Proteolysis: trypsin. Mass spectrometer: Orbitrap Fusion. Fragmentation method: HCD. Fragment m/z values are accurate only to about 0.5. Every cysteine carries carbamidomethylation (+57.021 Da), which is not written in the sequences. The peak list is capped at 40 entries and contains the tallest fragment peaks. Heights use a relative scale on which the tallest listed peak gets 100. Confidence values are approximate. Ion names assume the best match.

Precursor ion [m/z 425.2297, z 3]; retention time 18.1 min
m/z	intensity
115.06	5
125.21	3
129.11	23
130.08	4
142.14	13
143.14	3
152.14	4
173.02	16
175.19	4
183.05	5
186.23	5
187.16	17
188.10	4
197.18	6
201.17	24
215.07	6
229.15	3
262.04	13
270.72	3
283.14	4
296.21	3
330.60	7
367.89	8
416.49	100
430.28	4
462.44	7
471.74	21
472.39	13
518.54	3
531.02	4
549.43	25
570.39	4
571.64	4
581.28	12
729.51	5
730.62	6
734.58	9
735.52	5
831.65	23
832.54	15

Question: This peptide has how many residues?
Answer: Its length is 12 residues.

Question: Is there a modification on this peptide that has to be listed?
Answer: No, there is none to report.

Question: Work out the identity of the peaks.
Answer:
y1 +R	175.19
y4 +AES	462.44
y5 +S	549.43
y7 +GK	734.58
y7^2	367.89
y8 +P	831.65
y8^2	416.49
y11^2 +TVE	581.28
y7 isotope	735.52
y8 isotope	832.54

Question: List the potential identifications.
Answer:
#1 LTVEPGKSAESR (0.99)

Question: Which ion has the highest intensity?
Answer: m/z 416.49 is due to y8^2, that is, the last 8 residues (PGKSAESR), charge 2+.

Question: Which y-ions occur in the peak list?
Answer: y1, y4, y5, y7, y8 and y11.